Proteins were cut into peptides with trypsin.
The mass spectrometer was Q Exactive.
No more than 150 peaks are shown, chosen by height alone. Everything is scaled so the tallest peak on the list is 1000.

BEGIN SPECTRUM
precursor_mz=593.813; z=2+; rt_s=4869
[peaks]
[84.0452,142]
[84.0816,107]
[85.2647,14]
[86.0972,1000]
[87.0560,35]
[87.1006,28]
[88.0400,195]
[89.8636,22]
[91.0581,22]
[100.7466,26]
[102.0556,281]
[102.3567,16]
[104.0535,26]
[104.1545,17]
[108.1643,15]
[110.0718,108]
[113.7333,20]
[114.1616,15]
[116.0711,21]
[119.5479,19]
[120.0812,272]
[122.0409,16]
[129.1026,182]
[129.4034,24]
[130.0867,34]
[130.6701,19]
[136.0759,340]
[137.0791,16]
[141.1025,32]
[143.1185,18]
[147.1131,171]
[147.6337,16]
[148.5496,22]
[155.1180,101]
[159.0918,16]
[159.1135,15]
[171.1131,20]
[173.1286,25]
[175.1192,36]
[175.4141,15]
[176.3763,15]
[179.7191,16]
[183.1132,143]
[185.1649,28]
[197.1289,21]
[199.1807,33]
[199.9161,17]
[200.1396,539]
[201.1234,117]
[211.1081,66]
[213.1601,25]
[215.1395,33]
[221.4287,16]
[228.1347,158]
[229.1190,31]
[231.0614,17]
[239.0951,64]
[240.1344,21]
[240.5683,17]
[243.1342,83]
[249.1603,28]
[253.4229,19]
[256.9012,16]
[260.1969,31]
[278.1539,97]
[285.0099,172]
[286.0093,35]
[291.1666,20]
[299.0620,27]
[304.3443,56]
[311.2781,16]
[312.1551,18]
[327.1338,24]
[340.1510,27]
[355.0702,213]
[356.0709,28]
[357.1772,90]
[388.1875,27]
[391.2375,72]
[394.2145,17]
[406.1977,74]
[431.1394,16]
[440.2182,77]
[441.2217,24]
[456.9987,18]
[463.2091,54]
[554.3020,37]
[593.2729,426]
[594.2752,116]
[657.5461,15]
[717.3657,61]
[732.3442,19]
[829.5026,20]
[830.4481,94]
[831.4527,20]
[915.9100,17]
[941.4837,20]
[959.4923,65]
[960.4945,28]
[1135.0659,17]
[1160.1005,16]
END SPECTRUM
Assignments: 147.1131 y1+, 278.1539 y2+, 391.2375 y3+, 554.3020 y4+, 717.3657 y5+, 830.4481 y6+, 959.4923 y7+, 228.1347 b2+, 357.1772 b3+, 129.1026 y1-H2O+, 130.0867 y1-NH3+, 941.4837 y7-H2O+, 211.1081 b2-NH3+, 340.1510 b3-NH3+, 87.0560 a1+, 200.1396 a2+, 215.1395 int. LE-CO, 243.1342 int. LE, 327.1338 int. YY, 388.1875 int. ELY-H2O, 406.1977 int. ELY, 440.2182 int. LYY, 84.0452 imm(E-H2O), 84.0816 imm(K-NH3), 86.0972 imm(L/I), 102.0556 imm(E), 104.0535 imm(M), 136.0759 imm(Y), 87.1006 imm(L/I) isotope, 137.0791 imm(Y) isotope, 441.2217 int. LYY isotope, 831.4527 y6+ isotope, 960.4945 y7+ isotope
Likeliest peptide: NLELYYIMK
How sure: 99%
Also possible: -
PTMs: none
Molecular formula: C56H87N11O15S
Cleavages seen: 7 of 8
Measured neutral mass: 1185.611 Da